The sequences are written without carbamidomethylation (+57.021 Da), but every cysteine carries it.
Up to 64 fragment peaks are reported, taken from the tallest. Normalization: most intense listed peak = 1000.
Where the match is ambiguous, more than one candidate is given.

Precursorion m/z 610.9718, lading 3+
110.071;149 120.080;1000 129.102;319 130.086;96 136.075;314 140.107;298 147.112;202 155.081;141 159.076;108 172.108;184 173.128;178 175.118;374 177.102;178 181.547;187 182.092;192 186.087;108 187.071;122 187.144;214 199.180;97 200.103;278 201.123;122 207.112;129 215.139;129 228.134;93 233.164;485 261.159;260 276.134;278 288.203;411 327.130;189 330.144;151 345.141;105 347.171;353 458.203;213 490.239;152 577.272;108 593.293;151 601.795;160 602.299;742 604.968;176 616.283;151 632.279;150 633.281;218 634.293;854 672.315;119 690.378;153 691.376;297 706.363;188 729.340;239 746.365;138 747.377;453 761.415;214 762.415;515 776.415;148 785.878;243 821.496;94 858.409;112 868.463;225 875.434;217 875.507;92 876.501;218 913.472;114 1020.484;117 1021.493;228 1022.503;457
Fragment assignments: immonium H (110.071), immonium F (120.080), y1 (175.118), b2 (186.087), y2 (288.203), parent-H2O³⁺ (604.968), y12²⁺ (706.363), y7 (868.463)
Matches:
  QGSFSEDVISHK(prop)GDLR: possible, 40%
Neutral mass: 1829.894 Da

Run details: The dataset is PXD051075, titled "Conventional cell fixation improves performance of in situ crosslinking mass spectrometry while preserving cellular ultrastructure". The study's record names Escherichia coli and Homo sapiens. The sample: strain: A549; material: cells; treatment: 4% formaldehyde fixation; dose: 1 mM labeling reagent; time: 30 min labeling; medium: Ham's F-12K with 10% FBS. The enzyme used for digestion was trypsin. Data were collected with HCD fragmentation on Orbitrap Eclipse.